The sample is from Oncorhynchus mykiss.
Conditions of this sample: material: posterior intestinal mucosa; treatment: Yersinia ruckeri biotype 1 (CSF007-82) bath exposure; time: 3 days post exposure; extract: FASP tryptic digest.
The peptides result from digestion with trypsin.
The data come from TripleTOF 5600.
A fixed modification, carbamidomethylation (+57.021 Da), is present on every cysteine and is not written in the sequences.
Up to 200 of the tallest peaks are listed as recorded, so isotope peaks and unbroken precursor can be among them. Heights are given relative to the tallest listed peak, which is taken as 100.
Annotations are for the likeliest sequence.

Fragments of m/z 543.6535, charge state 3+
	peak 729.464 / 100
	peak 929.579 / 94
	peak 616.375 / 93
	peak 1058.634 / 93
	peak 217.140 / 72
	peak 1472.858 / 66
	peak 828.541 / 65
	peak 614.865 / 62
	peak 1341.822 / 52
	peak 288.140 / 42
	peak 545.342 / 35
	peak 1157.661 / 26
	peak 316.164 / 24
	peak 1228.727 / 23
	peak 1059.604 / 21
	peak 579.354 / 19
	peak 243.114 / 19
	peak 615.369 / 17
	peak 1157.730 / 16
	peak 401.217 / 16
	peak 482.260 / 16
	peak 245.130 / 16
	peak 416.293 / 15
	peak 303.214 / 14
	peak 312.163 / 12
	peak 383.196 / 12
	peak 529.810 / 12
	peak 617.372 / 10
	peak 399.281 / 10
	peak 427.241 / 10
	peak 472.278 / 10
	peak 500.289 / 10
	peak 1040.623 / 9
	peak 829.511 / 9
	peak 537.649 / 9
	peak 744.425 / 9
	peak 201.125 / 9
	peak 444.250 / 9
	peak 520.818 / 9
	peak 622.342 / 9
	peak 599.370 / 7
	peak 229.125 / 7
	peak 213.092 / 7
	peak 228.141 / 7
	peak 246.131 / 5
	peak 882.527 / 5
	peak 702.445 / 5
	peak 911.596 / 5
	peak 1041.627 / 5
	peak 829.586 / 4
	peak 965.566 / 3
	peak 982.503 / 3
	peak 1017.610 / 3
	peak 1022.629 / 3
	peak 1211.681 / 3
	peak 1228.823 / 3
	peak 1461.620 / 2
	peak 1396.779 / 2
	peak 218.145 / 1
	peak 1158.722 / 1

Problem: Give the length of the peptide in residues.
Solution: Number of residues: 15.

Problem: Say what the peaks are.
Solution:
- y2 +KR, 303.214
- y3 +L, 416.293
- y4 +E, 545.342
- y5 +A, 616.375
- y6 +I, 729.464
- y7 +V, 828.541
- y8 +T, 929.579
- y9 +E, 1058.634
- y9 2+, 529.810
- y10 2+ +V, 579.354
- y11 +A, 1228.727
- y11 2+, 614.865
- y12 +L, 1341.822
- y13 +M, 1472.858
- b3 +GVM, 288.140
- b4 +L, 401.217
- y9-H2O, 1040.623
- y9-H2O 2+, 520.818
- y11-NH3, 1211.681
- parent-H2O 3+, 537.649
- int. TV, 201.125
- y11 2+ isotope, 615.369
- y9-H2O isotope, 1041.627

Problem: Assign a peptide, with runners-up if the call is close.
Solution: GVMLAVETVIAELKR 99%

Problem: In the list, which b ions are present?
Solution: b3 and b4.

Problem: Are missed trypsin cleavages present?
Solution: Missed sites: 1, after K14.